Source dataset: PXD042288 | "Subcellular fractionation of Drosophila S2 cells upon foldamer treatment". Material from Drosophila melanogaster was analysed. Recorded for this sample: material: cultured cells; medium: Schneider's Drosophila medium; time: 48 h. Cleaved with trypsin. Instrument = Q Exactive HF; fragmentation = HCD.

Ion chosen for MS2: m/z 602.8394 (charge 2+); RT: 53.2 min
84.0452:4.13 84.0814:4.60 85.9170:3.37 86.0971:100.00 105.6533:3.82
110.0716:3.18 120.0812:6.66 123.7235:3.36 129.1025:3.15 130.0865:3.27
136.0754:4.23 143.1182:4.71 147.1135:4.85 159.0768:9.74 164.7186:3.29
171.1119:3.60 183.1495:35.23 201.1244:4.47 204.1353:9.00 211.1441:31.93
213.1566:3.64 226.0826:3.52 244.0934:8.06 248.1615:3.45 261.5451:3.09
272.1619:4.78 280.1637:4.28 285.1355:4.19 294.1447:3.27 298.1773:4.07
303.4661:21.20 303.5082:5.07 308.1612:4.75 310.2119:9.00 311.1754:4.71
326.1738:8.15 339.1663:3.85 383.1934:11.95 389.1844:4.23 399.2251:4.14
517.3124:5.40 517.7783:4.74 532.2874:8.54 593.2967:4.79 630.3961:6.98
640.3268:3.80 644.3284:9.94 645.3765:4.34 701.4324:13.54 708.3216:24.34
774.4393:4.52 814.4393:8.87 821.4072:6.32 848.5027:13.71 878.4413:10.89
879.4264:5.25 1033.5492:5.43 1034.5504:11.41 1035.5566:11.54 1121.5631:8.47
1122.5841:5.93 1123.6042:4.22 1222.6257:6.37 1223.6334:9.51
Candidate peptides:
  ENIFAIQTLR: 99%
Elemental formula: C54H89N15O16
Calculated monoisotopic mass: 1203.6612 Da
Precursor mass error: +2.6 ppm
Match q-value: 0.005
Observed mass: 1203.664 Da
Labelled peaks: imm E-H2O = 84.0452 | imm L/I = 86.0971 | imm F = 120.0812 | b2-H2O = 226.0826 | b2 = 244.0934 | b3-H2O = 339.1663 | y4 = 517.3124 | y5 = 630.3961 | y6 = 701.4324 | y7 = 848.5027
Further peaks fit a co-eluting peptide: TGIPIVTSPYQIHFTK (3+, m/z 601.33): y1 = 147.1135 | b2 = 159.0768 | y2 = 248.1615 | b3 = 272.1619 | y4 = 532.2874 | y5 = 645.3765 | y8 = 1033.5492